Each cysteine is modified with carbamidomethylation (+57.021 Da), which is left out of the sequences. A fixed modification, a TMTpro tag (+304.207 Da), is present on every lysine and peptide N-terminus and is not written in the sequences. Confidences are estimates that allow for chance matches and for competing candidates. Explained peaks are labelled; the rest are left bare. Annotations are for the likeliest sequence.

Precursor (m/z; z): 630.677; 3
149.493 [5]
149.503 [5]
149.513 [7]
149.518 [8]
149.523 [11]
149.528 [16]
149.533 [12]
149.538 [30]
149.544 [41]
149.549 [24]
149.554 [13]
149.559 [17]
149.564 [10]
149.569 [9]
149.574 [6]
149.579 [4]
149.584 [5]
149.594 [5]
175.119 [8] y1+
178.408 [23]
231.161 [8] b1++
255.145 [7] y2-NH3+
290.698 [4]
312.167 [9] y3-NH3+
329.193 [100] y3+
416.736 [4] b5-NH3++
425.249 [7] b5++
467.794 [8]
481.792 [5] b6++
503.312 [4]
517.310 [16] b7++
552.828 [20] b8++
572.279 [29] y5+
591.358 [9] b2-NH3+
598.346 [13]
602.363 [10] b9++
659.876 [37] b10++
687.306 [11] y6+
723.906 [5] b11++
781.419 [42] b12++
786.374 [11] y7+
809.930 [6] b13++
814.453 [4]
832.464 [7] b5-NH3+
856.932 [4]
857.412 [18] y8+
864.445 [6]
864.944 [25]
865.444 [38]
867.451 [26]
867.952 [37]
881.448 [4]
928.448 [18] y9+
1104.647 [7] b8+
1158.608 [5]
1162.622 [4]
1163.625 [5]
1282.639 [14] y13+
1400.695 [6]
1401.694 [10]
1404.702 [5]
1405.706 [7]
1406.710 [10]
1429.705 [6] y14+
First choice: RFPGSLAAVDQDGPR - 99%
PTMs: only the fixed ones | Formula: C76[13C]7H133N23[15N]2O25 | Bond coverage: 12 of 14 | Protein's organism: Homo sapiens | Precursor neutral mass: 1889.009 Da

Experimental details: The sample was obtained from Homo sapiens. Recorded for this sample: strain: HCT116; material: cell lysate; extract: soluble fraction after 48-58 °C heat gradient; multiplexed treatments: water control, O-acetyl-ADP-ribose, ADP-ribose, nicotinamide, NAD, AMP (1 mM each). The proteins had been digested by trypsin. Instrument and fragmentation method: Orbitrap Fusion Lumos, HCD.